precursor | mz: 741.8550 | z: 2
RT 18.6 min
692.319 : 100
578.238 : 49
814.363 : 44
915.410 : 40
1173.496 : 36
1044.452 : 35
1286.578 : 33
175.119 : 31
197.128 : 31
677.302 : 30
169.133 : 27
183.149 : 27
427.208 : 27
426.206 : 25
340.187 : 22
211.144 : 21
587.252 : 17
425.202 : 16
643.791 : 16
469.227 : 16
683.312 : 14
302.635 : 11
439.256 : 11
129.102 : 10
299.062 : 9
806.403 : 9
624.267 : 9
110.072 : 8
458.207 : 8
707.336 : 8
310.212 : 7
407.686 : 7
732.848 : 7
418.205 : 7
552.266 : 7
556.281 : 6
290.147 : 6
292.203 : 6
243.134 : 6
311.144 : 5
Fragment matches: 110.07 (imm(H)); 169.13 (a2); 175.12 (y1); 183.15 (internal-PL-CO); 197.13 (b2); 211.14 (internal-PL); 243.13 (internal-LE); 290.15 (y2); 292.20 (b3-H2O); 310.21 (b3); 340.19 (internal-PLE); 407.69 (y6 2+); 418.21 (y3); 439.26 (b4); 458.21 (y7 2+); 469.23 (internal-PLEE); 578.24 (y4); 587.25 (y9 2+); 643.79 (y10 2+); 677.30 (y5); 683.31 (y11-H2O 2+); 692.32 (y11 2+); 707.34 (internal-PLEETH); 732.85 (precursor-H2O 2+); 806.40 (b7); 814.36 (y6); 915.41 (y7); 1044.45 (y8); 1173.50 (y9); 1286.58 (y10)
Best hit: VPLEETHVC(cam)QDR (prob. 99%)
Elemental formula: C61H99N19O22S
Monoisotopic mass: 1481.6933 Da
Precursor mass error: +1.5 ppm
Explained intensity: 84%
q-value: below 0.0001
Protein: Eukaryotic translation initiation factor 2 subunit 1 (A0A068Y2X8)
Position in protein: 89-100
Precursor neutral mass: 1481.695 Da
Stretches of unproven order: none

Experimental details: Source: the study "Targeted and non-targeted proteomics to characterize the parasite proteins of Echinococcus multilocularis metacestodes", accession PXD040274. Species: Echinococcus multilocularis. The sample: material: metacestode vesicle tissue; method: nanoLC C18, Q Exactive, data-dependent label-free. Digestion protease: trypsin. The fragmentation method was HCD.